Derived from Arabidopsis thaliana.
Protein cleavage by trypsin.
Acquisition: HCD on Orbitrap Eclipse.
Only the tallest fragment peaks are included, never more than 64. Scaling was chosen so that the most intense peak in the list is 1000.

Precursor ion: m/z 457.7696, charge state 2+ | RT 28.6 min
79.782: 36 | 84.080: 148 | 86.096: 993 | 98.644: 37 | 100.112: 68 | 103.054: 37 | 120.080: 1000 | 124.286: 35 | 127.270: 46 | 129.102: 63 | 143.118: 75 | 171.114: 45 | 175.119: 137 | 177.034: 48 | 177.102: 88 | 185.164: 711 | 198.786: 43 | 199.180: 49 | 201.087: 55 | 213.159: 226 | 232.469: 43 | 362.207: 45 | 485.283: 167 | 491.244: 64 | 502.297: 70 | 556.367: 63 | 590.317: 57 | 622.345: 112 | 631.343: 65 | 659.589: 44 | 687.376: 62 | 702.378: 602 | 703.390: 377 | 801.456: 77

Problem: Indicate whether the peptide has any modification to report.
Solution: No modifications to list.

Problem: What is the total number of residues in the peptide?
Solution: Its length is 8 residues.

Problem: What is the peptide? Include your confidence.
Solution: LVAEEVVR
Confidence in the match: very strong, 99%

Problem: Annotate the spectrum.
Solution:
imm(L/I)	86.096
internal VA-CO	143.118
internal VA	171.114
y(1)+	175.119
a(2)+	185.164
internal AE	201.087
b(2)+	213.159
y(4)+	502.297
y(5)+	631.343
y(6)+	702.378

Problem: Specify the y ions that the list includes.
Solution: y1, y4, y5 and y6.

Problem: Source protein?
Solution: Serine-threonine kinase receptor-associated protein (XIW1, Q9XI22), residues 311 to 318.

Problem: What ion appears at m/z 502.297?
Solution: m/z 502.297 is labelled y(4)+, which refers to the last 4 residues (EVVR), charge 1+.